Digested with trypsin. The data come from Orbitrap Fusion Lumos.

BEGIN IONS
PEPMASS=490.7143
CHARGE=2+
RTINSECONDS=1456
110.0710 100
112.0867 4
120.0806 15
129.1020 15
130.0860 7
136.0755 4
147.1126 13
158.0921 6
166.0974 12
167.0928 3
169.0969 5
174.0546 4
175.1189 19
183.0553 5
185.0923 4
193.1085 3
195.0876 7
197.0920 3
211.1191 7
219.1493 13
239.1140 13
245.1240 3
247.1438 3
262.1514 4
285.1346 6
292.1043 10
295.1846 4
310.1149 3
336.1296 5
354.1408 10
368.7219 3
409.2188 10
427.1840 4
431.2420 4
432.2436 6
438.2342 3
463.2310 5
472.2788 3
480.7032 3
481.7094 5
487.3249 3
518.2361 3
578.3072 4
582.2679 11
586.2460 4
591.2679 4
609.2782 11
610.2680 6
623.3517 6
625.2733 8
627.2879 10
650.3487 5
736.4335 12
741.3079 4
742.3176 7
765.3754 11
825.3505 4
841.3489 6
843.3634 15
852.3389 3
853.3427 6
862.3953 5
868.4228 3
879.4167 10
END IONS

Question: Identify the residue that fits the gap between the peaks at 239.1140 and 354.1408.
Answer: The distance between the peaks is 115.0268, which fits the residue mass of aspartate (D), 115.0269.

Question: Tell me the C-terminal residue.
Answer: Residue: arginine (R).

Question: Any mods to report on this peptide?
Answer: Reportable modification: yes; dioxidation on W4.

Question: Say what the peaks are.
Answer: 110.0710 [immonium H], 112.0867 [immonium R-NH3], 120.0806 [immonium F], 158.0921 [y1-NH3], 175.1189 [y1], 211.1191 [a2], 239.1140 [b2], 245.1240 [y2-NH3], 262.1514 [y2], 336.1296 [b3-H2O], 354.1408 [b3], 409.2188 [y3], 481.7094 [precursor-H2O++], 609.2782 [y4-H2O], 610.2680 [y4-NH3], 627.2879 [y4], 742.3176 [y5], 825.3505 [y6-H2O], 843.3634 [y6]

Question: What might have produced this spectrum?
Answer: HTDW(+31.99)FSR
Posterior probability: 0.90

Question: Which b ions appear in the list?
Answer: b2 and b3.

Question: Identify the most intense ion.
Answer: m/z 110.0710 is labelled immonium H, which refers to the immonium ion of histidine.